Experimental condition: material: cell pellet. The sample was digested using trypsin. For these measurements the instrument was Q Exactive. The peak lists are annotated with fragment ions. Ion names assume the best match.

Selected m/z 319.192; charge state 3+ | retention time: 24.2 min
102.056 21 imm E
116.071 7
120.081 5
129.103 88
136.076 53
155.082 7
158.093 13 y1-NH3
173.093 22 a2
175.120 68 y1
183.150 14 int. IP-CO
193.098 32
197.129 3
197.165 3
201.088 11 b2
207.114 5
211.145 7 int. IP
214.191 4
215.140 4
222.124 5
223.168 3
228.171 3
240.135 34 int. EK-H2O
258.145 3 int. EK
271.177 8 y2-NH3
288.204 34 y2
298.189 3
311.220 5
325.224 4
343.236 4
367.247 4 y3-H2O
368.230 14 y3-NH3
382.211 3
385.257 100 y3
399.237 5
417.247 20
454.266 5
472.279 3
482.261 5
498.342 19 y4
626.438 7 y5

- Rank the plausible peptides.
  #1 AEEKIPLR - 0.99

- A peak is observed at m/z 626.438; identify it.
  At m/z 626.438 the ion is y5, which denotes the last 5 residues (KIPLR), charge 1+.

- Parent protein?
  Histidine--tRNA ligase (hisS, A0AAE6M688, Treponema phagedenis), residues 424 to 431.

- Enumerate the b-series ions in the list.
  b2.

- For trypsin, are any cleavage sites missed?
  1; cleavage was missed after K4.